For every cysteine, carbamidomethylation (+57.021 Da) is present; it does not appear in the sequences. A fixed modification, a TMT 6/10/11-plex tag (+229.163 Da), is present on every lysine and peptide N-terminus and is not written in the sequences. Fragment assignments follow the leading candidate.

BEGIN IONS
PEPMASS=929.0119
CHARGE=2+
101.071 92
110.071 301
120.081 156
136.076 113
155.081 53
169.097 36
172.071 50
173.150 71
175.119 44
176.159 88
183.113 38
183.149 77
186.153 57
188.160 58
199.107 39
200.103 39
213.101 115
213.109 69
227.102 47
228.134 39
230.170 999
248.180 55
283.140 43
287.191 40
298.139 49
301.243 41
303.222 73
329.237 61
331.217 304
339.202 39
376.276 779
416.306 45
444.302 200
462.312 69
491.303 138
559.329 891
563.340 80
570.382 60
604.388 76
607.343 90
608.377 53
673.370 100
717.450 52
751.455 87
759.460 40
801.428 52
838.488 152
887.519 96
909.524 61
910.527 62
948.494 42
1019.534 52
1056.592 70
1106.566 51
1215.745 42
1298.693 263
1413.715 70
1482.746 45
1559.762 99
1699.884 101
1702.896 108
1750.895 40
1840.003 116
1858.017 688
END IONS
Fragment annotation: y1 +K = 376.276 | y2 +D = 491.303 | y3 +I = 604.388 | y4 +F = 751.455 | y5 +S = 838.488 | y6 +A = 909.524 | y7 +F = 1056.592 | y9 +NQ = 1298.693 | y10 +N[+0.9840] = 1413.715 | b1 +T = 331.217 | b2 +L = 444.302 | b3 +N[+0.9840] = 559.329 | b4 +N = 673.370 | b5 +Q = 801.428 | b6 +F = 948.494 | b7 +A = 1019.534 | b8 +S = 1106.566 | a1 = 303.222 | a2 = 416.306 | imm(Q) = 101.071 | imm(F) = 120.081 | tag ion = 230.170 | y6 isotope = 910.527
Interpretation: TLN[+0.9840]NQFASFIDK - 99%
Chemical formula: C79[13C]8H135N17[15N]2O25
Theoretical neutral mass: 1856.0086 Da
Mass error: +0.4 ppm
Explained intensity: 58%
Bonds covered: 11 of 11
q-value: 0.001
Protein's organism: Homo sapiens

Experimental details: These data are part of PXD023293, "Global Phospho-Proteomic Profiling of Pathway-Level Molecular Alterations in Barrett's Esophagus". The sample was sourced from Homo sapiens. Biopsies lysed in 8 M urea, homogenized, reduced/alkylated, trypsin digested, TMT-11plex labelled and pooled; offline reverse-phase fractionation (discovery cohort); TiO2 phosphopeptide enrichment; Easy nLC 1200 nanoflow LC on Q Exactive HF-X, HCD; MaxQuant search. Sample conditions: material: esophageal biopsy; multiplexed: Barrett's esophagus, paired adjacent normal and non-Barrett's control biopsies. Digest: trypsin. Spectra from Q Exactive HF-X. Peaks come from MaxQuant's processed lists, in which most multiply charged fragments are given as 1+.